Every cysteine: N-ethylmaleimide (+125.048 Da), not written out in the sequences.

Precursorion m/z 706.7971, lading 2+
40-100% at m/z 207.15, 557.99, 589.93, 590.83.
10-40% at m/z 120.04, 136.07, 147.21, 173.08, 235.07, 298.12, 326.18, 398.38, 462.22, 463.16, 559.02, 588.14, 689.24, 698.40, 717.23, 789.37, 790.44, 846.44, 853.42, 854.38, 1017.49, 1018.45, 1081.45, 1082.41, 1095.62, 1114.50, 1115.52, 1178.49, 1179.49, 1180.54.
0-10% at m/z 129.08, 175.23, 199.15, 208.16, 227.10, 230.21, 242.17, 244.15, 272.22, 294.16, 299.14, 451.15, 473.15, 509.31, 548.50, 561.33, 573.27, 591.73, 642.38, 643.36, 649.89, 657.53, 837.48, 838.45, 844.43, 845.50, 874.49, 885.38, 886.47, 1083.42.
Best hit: SFPCFDEPAM(+15.99)K - very high, 99%
PTMs: oxidation on M10; Chemical formula: C63H89N13O20S2; Monoisotopic mass: 1411.5788 Da; Mass error: +0.6 ppm; Intensity explained: 41%; Bond coverage: 6 of 10; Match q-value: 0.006; Residues whose order the peaks leave open: S1-F2, F5-E7, P8-A9
Annotated peaks:
120.04 immonium F
129.08 y1-H2O
147.21 y1
207.15 a2
235.07 b2
294.16 y2
462.22 y4
463.16 y4 iso1
573.27 y5-H2O
589.93 y9++
689.24 b5-H2O or y6-NH3
853.42 y7
854.38 y7 iso1
1081.45 y8
1082.41 y8 iso1
1178.49 y9
1179.49 y9 iso1

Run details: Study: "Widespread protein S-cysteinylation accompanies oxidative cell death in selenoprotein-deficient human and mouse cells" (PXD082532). The study covers Homo sapiens and Mus musculus. Conditions of this sample: extract: in-gel tryptic digest. The enzyme used for digestion was trypsin. Measured on Orbitrap Fusion Lumos (HCD). MS2 resolution: low (0.5 m/z tolerance).